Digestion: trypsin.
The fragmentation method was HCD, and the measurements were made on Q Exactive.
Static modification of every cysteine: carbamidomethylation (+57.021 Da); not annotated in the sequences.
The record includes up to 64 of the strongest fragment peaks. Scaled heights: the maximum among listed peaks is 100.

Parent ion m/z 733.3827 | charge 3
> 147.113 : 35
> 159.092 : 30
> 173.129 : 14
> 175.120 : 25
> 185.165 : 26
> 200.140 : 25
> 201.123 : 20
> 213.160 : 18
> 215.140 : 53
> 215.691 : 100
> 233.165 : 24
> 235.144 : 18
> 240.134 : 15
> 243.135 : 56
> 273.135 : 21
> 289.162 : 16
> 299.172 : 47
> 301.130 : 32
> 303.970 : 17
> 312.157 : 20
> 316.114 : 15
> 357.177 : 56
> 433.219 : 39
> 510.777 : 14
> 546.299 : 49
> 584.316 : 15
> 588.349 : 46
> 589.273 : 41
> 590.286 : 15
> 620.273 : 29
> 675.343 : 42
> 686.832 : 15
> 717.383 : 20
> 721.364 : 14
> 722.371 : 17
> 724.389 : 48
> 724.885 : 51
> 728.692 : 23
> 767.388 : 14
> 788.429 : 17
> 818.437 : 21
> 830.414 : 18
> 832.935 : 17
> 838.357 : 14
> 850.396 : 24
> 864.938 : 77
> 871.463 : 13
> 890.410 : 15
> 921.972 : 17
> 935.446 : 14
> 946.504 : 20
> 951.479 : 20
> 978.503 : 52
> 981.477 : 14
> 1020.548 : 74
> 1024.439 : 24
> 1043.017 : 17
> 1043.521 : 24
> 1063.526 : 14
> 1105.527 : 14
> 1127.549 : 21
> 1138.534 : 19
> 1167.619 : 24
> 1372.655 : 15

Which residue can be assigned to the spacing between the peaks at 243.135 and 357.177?
The spacing comes out at 114.042. That corresponds to asparagine (N), residue mass 114.043.

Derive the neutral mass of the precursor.
2197.126 Da, calculated as (m/z − 1.00728) × 3.

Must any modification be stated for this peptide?
Yes, report oxidation on M12.

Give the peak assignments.
y1 = 175.120, y2 = 289.162, y4 = 433.219, y5 = 546.299, y6 = 675.343, y7 = 788.429, y9 = 1063.526, y12(2+) = 721.364, y15(2+) = 864.938, y17(2+) = 978.503, y18(2+) = 1043.017, b2 = 243.135, b3 = 357.177, y8-64 = 871.463, y15-64(2+) = 832.935, y17-64(2+) = 946.504, a2 = 215.140, y18(2+) 13C = 1043.521

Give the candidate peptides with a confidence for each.
IENISSLHQLQM(+15.99)LELGSNR
Conf.: 99%
Close rivals: none